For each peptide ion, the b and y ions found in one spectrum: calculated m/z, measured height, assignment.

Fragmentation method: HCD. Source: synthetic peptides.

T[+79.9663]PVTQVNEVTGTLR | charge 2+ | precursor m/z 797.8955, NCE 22
175.119 [7.0] [y1]
378.142 [31.0] [b3]
446.272 [17.0] [y4]
479.190 [13.0] [b4]
547.320 [27.0] [y5]
609.328 [16.0] [y11 2+]
646.388 [11.0] [y6]
658.862 [32.0] [y12 2+]
706.317 [11.0] [b6]
707.388 [40.0] [y13 2+]
775.431 [10.0] [y7]
889.474 [56.0] [y8]
988.542 [38.0] [y9]
1116.601 [25.0] [y10]
1217.648 [100.0] [y11]

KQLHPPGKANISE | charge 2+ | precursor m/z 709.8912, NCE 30
148.060 [1.8] [y1]
235.092 [7.0] [y2]
257.161 [3.5] [b2]
370.245 [12.3] [b3]
456.743 [1.8] [y9 2+]
507.304 [100.0] [b4]
525.272 [3.5] [y10 2+]
536.307 [14.0] [b10 2+]
581.814 [1.8] [y11 2+]
592.849 [40.4] [b11 2+]
604.357 [5.3] [b5]
636.365 [22.8] [b12 2+]
645.844 [7.0] [y12 2+]
661.352 [1.8] [y6]
718.373 [3.5] [y7]
815.426 [10.5] [y8]
886.526 [3.5] [b8]
912.479 [89.5] [y9]
957.563 [1.8] [b9]
1049.537 [8.8] [y10]
1071.606 [3.5] [b10]
1162.621 [5.3] [y11]

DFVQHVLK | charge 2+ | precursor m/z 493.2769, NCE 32
147.113 [46.0] [y1]
260.197 [28.0] [y2]
263.103 [100.0] [b2]
312.695 [2.0] [y5 2+]
359.265 [18.0] [y3]
362.171 [12.0] [b3]
362.229 [30.0] [y6 2+]
435.763 [21.0] [y7 2+]
490.230 [2.0] [b4]
496.324 [48.0] [y4]
624.383 [62.0] [y5]
627.289 [23.0] [b5]
723.451 [97.0] [y6]
726.357 [24.0] [b6]
839.441 [8.0] [b7]
870.520 [2.0] [y7]

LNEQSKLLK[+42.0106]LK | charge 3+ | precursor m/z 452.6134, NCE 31
147.113 [20.0] [y1]
228.134 [12.0] [b2]
260.197 [24.0] [y2]
357.177 [4.0] [b3]
392.786 [4.0] [y6 2+]
407.227 [1.0] [b7 2+]
430.302 [38.0] [y3]
436.302 [8.0] [y7 2+]
500.332 [9.0] [y8 2+]
543.386 [42.0] [y4]
564.853 [28.0] [y9 2+]
621.874 [100.0] [y10 2+]
656.471 [44.0] [y5]
700.362 [5.0] [b6]
784.565 [14.0] [y6]
813.446 [7.0] [b7]
871.598 [33.0] [y7]
999.656 [10.0] [y8]
1096.636 [2.0] [b9]

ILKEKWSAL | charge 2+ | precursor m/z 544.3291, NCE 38
132.102 [62.0] [y1]
203.139 [33.0] [y2]
227.175 [22.0] [b2]
290.171 [7.0] [y3]
431.245 [41.0] [y7 2+]
476.250 [13.0] [y4]
484.313 [16.0] [b4]
487.787 [19.0] [y8 2+]
604.345 [43.0] [y5]
733.388 [46.0] [y6]
798.487 [7.0] [b6]
861.483 [100.0] [y7]
956.556 [10.0] [b8]
974.567 [25.0] [y8]

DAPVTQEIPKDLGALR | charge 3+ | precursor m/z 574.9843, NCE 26
187.071 [14.3] [b2]
284.124 [3.6] [b3]
416.262 [3.6] [y4]
435.264 [14.3] [y8 2+]
491.806 [7.1] [y9 2+]
529.346 [7.1] [y5]
620.356 [7.1] [y11 2+]
644.373 [3.6] [y6]
670.880 [92.9] [y12 2+]
720.414 [35.7] [y13 2+]
768.941 [100.0] [y14 2+]
869.520 [17.9] [y8]

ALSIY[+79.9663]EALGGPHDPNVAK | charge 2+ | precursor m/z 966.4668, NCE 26
147.113 [6.0] [y1]
218.150 [16.0] [y2]
272.160 [4.0] [b3]
317.218 [5.0] [y3]
528.314 [100.0] [y5]
628.274 [5.0] [b5]
643.341 [13.0] [y6]
757.317 [6.0] [b6]
774.348 [17.0] [y14 2+]
828.354 [21.0] [b7]
830.890 [17.0] [y15 2+]
857.895 [5.0] [b16 2+]
874.406 [61.0] [y16 2+]
877.453 [18.0] [y8]
930.948 [9.0] [y17 2+]
934.474 [46.0] [y9]
941.438 [6.0] [b8]
991.496 [81.0] [y10]
998.459 [13.0] [b9]
1104.580 [21.0] [y11]
1175.617 [17.0] [y12]
1289.593 [10.0] [b12]
1304.659 [16.0] [y13]
1404.620 [56.0] [b13]
1547.689 [11.0] [y14]
1714.784 [4.0] [b16]

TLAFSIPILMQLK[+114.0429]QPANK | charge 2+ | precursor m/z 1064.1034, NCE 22
261.156 [3.0] [y2]
286.176 [5.0] [b3]
429.246 [37.0] [y4]
433.245 [5.0] [b4]
520.277 [12.0] [b5]
557.304 [19.0] [y5]
633.361 [24.0] [b6]
747.927 [15.0] [y12 2+]
799.442 [8.0] [y6]
804.469 [7.0] [y13 2+]
847.985 [5.0] [y14 2+]
912.526 [3.0] [y7]
921.519 [8.0] [y15 2+]
957.037 [11.0] [y16 2+]
1040.585 [10.0] [y8]
1171.625 [13.0] [y9]
1284.709 [9.0] [y10]
1328.765 [3.0] [b12]
1494.846 [100.0] [y12]
1570.903 [7.0] [b13]
1694.962 [4.0] [y14]
1698.961 [11.0] [b14]

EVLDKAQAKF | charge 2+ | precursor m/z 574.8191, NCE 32
166.086 [14.0] [y1]
229.118 [73.0] [b2]
294.181 [29.0] [y2]
342.202 [5.0] [b3]
346.708 [9.0] [y6 2+]
365.218 [13.0] [y3]
404.222 [10.0] [y7 2+]
457.229 [5.0] [b4]
460.764 [37.0] [y8 2+]
492.280 [18.0] [b9 2+]
493.277 [12.0] [y4]
510.298 [20.0] [y9 2+]
564.314 [26.0] [y5]
656.361 [10.0] [b6]
692.409 [31.0] [y6]
784.420 [12.0] [b7]
807.436 [72.0] [y7]
855.457 [19.0] [b8]
920.520 [100.0] [y8]
983.552 [5.0] [b9]